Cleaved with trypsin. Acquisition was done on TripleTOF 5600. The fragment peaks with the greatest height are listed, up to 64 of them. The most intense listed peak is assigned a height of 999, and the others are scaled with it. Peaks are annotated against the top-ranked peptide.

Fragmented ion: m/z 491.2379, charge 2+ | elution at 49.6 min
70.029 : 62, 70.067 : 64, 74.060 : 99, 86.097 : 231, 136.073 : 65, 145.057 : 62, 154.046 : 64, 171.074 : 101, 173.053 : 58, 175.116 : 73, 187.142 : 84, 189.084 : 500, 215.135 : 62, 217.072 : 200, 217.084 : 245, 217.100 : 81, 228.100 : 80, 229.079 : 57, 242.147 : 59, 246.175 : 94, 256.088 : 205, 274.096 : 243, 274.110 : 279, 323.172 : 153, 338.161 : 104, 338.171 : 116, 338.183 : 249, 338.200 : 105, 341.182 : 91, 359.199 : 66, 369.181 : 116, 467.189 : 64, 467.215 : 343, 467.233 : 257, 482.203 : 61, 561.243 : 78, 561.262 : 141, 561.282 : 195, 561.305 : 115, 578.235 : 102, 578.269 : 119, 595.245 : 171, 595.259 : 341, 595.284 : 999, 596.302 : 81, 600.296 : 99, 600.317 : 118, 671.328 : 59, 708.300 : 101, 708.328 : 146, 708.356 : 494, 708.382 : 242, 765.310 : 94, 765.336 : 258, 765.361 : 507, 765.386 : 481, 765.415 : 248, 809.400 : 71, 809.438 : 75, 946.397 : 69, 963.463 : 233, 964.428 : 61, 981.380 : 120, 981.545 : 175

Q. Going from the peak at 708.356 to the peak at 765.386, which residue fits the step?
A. A difference of 57.030 is observed; it matches glycine (G), residue mass 57.021.

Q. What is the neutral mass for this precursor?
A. 980.461 Da, from (m/z − 1.00728) × 2.

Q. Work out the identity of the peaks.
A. 246.18 = y2, 561.28 = y5, 708.36 = y6, 765.39 = y7, 217.08 = b2, 274.11 = b3, 256.09 = b3-H2O, 189.08 = a2

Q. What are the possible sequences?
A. SEGFGEEVK (confidence 0.85) or NGTLQEYR via the M+1 peak (confidence 0.05)
The fragments do not clearly separate these candidates.

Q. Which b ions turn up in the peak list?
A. b2 and b3.

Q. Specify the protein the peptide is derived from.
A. Glutamyl-tRNA(Gln) amidotransferase subunit A (gatA, A5VLG3, Limosilactobacillus reuteri), residues 347 to 355.

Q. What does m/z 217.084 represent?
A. The signal at m/z 217.084 corresponds to b2, namely the first 2 residues (SE), charge 1+.